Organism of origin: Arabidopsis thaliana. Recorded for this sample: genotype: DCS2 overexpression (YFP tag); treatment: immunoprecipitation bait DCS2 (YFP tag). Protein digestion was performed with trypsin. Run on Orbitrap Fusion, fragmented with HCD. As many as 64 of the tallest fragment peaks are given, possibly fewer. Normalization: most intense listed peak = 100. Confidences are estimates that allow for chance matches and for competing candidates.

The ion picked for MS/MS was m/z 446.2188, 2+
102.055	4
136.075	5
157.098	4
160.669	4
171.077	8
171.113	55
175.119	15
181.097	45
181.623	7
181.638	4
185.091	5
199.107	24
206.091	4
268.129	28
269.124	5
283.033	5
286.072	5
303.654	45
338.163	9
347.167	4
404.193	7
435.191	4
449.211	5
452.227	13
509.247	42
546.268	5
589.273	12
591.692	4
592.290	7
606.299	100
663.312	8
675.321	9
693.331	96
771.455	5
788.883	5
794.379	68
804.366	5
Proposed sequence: PTSPGGGYR 0.99
Elemental formula: C38H58N12O13
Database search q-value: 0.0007
Fragment assignments:
y6 606.299
y7 693.331
y8 794.379
a2 171.113
y6²⁺ 303.654
b2-H2O 181.097
y5 509.247
b3-H2O 268.129
b2 199.107
y1 175.119
y4 452.227
y6-NH3 589.273
y7-H2O²⁺ 338.163
y7-H2O 675.321
int. SP 185.091
int. PGGG 269.124
Imm-Y 136.075
y7²⁺ 347.167
int. SP-CO 157.098